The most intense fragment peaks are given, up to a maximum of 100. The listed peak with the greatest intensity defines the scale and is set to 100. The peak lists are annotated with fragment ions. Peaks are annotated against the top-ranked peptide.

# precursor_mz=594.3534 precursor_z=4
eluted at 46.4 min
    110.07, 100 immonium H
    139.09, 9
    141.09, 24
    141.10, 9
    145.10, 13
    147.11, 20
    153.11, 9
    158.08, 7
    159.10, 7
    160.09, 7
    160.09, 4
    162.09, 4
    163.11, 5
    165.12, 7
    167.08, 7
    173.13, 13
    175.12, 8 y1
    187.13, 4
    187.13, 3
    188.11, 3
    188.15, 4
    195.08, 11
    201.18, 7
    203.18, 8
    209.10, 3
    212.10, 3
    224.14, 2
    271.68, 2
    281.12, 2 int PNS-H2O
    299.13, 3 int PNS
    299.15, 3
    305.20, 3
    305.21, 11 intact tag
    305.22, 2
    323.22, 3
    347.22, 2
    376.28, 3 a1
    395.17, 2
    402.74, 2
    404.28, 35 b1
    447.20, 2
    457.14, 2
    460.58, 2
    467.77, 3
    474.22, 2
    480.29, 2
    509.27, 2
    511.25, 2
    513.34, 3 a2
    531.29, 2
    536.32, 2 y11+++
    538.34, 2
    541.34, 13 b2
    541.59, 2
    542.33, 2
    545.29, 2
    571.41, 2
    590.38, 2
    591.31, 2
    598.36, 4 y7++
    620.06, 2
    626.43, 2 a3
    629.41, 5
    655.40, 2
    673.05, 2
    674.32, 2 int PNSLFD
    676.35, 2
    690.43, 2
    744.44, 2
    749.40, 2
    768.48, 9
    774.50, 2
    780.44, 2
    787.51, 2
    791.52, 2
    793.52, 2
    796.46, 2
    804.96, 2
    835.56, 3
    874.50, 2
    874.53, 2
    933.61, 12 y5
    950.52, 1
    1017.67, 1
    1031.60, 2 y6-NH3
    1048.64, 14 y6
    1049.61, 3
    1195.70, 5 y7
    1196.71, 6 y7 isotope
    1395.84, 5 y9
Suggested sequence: [iTRAQ8plex]-VHINPNSLFDVQVK[iTRAQ8plex]R, near certain, 99%
PTMs: an iTRAQ 8-plex tag on the N-terminus and an iTRAQ 8-plex tag on K14
Elemental formula: C93[13C]14H176N30[15N]2O28
Intensity explained: 44%
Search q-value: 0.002
Precursor neutral mass: 2373.384 Da

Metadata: The sample derives from Mus musculus. Tissue homogenized for total protein; purified SOD1 dimer/trimer proteins covalently linked to magnetic carboxyl beads for pull-down; bound proteins eluted and identified by MALDI TOF/TOF mass spectrometry (5800 TOF/TOF), results processed in Scaffold. The sample: genotype: wild type; material: skeletal muscle; extract: bead-bound proteins from SOD1 pull-down. Digestion of the proteins employed trypsin. Note that the instrument was 5800 TOF/TOF.